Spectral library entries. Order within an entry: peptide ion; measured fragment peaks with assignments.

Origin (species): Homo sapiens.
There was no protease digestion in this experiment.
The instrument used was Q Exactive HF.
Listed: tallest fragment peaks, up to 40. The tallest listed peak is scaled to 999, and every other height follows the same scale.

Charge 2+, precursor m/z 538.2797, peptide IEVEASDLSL
84.045[33] [immonium E-H2O];86.097[999] [immonium L/I];102.055[56] [immonium E];120.081[40];132.102[380] [y1];136.076[194];
154.053[65];166.123[72];167.055[74];173.128[107];182.081[25];183.112[27];
201.087[32] [int EA];201.123[127] [y2-H2O];210.149[50];215.139[117] [a2];219.134[298] [y2];229.118[105] [int EV];
243.133[202] [b2];265.118[43];274.103[29] [int ASD];293.112[25];293.183[41];299.061[132];
300.154[52] [int VEA];301.058[140];316.150[29] [int SDL];337.211[29];340.149[30];342.202[56] [b3];
348.143[33];366.153[50];385.134[32];403.143[27] [int EASD];416.035[24];417.033[45];
471.242[33] [b4];502.212[32];519.351[31];744.332[31]
Estimated probability: 0.98

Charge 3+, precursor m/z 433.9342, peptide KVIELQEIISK
98.984[999];101.071[138] [immonium Q];102.055[135] [immonium E];110.071[172];114.103[47];120.081[276];
123.117[43];129.102[399] [y1-H2O];130.086[49] [y1-NH3];131.129[171];132.102[118];136.076[73];
141.113[59];147.113[105] [y1];149.023[46];155.154[41];159.113[47];183.149[58];
197.128[55];197.164[57];202.107[49];208.953[112];210.950[195];213.124[44];
215.138[82];216.134[41] [y2-H2O];234.145[271] [y2];243.133[92];244.213[155];319.110[98];
341.254[52] [b3];344.975[86];346.973[142];347.228[109] [y3];363.023[50];415.035[102];
417.036[60];470.295[81] [b4];589.359[61] [y5];700.384[51] [y6-NH3]
Estimated probability: 0.99

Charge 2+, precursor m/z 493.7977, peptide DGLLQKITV
70.066[37];72.081[144] [immonium V];74.060[120] [immonium T];84.081[55] [immonium K-NH3];86.097[999] [immonium L/I];88.039[29] [a1];
118.086[119] [y1];129.102[134];131.118[19];143.117[20];145.060[34] [a2];173.055[61] [b2];
173.128[33];184.133[27];199.179[27];201.123[25] [y2-H2O];215.138[22] [int IT];219.133[131] [y2];
239.149[72];240.133[84];242.149[107] [int LQ];257.160[44] [int QK];258.144[66] [a3];261.158[36];
286.139[174] [b3];335.196[60];353.216[32];370.243[86] [int LQK];399.220[40] [b4];454.265[18];
460.312[53] [y4];471.292[19] [int QKIT];483.327[78] [int LLQK];570.358[22] [y5-H2O];571.344[22] [y5-NH3];584.375[23];
588.371[27] [y5];701.449[20] [y6];750.446[23] [b7-H2O];768.459[36] [b7]
Estimated probability: 0.99